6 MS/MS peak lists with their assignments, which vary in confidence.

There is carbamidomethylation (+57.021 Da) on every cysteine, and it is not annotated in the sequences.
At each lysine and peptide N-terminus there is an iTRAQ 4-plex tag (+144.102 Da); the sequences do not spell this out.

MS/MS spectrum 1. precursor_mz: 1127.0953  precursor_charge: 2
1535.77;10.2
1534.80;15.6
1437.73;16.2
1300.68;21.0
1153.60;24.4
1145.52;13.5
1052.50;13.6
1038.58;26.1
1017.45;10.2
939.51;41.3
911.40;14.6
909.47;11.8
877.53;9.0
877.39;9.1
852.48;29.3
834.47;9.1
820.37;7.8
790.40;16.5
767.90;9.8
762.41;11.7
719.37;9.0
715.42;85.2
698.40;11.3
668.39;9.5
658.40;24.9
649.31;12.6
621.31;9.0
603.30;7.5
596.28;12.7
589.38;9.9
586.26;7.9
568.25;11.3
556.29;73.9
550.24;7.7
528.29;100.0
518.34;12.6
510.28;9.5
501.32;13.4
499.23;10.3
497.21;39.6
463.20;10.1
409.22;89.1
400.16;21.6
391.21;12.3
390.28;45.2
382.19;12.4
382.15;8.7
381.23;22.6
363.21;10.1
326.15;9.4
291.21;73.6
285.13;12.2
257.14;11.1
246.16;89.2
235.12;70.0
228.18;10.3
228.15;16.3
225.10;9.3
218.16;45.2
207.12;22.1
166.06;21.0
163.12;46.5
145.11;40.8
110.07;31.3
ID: not identified

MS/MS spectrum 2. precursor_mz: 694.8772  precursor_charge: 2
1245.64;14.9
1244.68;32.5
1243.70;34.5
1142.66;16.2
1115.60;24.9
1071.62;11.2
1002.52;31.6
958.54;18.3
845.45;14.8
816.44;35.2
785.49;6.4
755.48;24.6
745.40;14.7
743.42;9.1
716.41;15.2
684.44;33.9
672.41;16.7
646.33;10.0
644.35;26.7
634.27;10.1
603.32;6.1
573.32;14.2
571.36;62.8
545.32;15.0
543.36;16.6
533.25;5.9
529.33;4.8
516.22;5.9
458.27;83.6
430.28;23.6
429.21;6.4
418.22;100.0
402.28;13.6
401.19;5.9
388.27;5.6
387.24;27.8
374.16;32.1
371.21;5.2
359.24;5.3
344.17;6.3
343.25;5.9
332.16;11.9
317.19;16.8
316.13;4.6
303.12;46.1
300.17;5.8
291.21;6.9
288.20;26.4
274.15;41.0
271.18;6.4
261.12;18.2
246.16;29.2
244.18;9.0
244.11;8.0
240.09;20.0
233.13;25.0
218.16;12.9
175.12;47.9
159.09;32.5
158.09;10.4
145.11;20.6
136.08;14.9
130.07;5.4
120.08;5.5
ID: no confident match

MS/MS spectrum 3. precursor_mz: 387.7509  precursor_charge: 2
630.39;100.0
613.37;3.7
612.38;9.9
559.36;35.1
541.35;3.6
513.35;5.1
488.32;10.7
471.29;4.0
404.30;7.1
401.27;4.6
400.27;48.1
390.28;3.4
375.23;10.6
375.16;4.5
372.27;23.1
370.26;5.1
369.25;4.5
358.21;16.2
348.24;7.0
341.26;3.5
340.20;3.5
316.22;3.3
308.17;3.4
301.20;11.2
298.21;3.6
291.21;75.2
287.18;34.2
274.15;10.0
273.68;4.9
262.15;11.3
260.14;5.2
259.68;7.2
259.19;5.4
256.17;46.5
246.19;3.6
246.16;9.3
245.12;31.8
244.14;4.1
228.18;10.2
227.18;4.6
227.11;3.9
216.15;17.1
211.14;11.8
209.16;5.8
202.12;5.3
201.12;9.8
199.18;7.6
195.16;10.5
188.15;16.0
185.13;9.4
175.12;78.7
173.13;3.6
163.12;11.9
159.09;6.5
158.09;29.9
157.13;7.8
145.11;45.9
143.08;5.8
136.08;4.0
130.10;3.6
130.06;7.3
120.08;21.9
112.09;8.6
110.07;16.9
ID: no reliable match

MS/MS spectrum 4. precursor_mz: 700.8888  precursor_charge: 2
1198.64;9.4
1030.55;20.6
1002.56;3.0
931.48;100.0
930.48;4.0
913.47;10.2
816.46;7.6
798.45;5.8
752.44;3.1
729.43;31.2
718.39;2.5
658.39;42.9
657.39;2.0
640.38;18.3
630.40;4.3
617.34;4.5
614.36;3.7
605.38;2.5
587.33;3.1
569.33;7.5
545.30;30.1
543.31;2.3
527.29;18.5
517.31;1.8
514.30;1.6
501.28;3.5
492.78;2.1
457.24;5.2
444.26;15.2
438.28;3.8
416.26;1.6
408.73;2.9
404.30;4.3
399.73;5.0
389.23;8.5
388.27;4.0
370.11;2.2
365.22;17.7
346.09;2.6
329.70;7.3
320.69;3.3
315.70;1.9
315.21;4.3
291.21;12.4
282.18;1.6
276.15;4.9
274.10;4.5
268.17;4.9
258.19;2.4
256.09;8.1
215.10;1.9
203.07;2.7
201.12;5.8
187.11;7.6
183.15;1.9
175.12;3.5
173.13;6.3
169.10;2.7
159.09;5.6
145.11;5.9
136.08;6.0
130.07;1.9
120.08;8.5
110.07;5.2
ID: no peptide assigned

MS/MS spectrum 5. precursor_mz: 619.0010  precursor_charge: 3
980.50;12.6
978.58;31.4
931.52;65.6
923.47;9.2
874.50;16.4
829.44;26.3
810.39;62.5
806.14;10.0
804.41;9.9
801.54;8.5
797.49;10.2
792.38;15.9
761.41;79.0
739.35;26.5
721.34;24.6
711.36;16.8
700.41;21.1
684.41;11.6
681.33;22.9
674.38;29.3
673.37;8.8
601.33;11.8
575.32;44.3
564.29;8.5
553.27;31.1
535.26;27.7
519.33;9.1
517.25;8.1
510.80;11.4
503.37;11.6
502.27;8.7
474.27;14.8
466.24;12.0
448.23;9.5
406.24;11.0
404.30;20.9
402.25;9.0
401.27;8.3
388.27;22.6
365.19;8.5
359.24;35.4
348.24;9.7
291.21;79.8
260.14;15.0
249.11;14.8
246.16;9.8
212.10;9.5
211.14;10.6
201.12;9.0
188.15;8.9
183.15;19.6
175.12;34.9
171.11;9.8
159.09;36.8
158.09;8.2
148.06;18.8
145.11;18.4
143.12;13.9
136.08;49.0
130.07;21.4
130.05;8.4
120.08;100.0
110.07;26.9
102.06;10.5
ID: GYTSWAIGLSVTDLAR as its M+1 isotope - highly likely, 90%
Explained peaks:
| m/z | ion |
|---|---|
| 136.08 | imm. Y |
| 143.12 | int(IG-CO) |
| 145.11 | cleaved tag |
| 158.09 | y1-NH3 |
| 159.09 | imm. W |
| 171.11 | int(IG) |
| 175.12 | y1 |
| 201.12 | int(LS) |
| 246.16 | y2 |
| 359.24 | y3 |
| 365.19 | b2 |
| 448.23 | b3-H2O |
| 466.24 | b3 |
| 474.27 | y4 |
| 535.26 | b4-H2O |
| 553.27 | b4 |
| 575.32 | y5 |
| 674.38 | y6 |
| 711.36 | a5 |
| 721.34 | b5-H2O |
| 739.35 | b5 |
| 761.41 | y7 |
| 792.38 | b6-H2O |
| 810.39 | b6 |
| 874.50 | y8 |
| 923.47 | b7 |
| 931.52 | y9 |
| 980.50 | b8 |

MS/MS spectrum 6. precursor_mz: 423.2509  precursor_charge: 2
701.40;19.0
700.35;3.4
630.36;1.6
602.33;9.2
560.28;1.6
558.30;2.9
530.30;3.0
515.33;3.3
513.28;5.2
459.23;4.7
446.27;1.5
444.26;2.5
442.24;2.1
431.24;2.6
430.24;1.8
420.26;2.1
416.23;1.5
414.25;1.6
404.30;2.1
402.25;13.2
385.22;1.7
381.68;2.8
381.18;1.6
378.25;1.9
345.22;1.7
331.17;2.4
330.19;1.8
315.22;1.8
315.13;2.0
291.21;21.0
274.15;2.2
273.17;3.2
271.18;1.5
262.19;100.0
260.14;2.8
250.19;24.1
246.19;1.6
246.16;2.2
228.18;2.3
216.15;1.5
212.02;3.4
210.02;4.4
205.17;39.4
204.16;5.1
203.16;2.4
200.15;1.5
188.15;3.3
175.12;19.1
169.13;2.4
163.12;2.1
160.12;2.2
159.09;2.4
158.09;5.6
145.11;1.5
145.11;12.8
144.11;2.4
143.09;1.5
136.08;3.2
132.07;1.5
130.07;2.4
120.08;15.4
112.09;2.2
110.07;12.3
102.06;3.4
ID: ADVIAGR - less likely, 20% or AAGDVLR - less likely, 5% or anything else - more likely than not, 75%
The evidence is split between these peptides.
Explained peaks (top candidate):
| m/z | ion |
|---|---|
| 112.09 | imm. R-NH3 |
| 145.11 | cleaved tag |
| 158.09 | y1-NH3 |
| 175.12 | y1 |
| 188.15 | a1 |
| 216.15 | b1 |
| 331.17 | b2 |
| 402.25 | a3 |
| 414.25 | prec-H2O(2+) |
| 430.24 | b3 |
| 515.33 | y5 |
| 630.36 | y6 |

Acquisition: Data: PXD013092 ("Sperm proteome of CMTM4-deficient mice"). This one is from Mus musculus. Sample details: material: sperm; itraq mix: Cmtm4 knockout and wild type. Digested with trypsin. Which instrument? Q Exactive.